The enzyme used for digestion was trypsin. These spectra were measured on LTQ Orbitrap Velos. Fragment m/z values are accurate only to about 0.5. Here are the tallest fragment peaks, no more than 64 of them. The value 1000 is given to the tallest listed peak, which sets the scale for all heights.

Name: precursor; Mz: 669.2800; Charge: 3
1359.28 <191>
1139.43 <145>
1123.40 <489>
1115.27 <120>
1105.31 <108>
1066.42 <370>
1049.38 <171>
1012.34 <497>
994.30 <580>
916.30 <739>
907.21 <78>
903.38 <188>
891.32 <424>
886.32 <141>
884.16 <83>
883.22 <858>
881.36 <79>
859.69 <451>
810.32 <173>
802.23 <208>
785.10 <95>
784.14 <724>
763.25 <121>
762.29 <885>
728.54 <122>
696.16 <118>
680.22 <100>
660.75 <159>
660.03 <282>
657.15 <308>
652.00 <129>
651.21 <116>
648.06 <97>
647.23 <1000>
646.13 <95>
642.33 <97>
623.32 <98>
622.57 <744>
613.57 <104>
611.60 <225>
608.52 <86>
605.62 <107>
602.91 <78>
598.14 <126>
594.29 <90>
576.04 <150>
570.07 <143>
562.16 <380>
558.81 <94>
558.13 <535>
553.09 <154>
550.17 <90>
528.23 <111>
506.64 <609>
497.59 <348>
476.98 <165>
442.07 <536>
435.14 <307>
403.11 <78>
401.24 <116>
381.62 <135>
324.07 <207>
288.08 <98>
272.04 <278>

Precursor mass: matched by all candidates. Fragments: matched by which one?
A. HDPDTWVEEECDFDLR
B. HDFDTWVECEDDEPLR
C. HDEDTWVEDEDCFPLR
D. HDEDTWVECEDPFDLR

D fits best.

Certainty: 99%
Matched peaks:
288.08	y2
403.11	y3
550.17	y4
647.23	y5
324.07	y5^2+
762.29	y6
381.62	y6^2+
891.32	y7
994.30	y8
497.59	y8^2+
1123.40	y9
562.16	y9^2+
611.60	y10^2+
598.14	b5
784.14	b6
883.22	b7
442.07	b7^2+
1012.34	b8
506.64	b8^2+
1115.27	b9
558.13	b9^2+
622.57	b10^2+
1359.28	b11
680.22	b11^2+
728.54	b12^2+
802.23	b13^2+
859.69	b14^2+
916.30	b15^2+
1105.31	y9-H2O
553.09	y9-H2O^2+
602.91	y10-H2O^2+
613.57	b10-H2O^2+
907.21	b15-H2O^2+
570.07	a5
648.06	y5 iso1
763.25	y6 iso1
785.10	b6 iso1
884.16	b7 iso1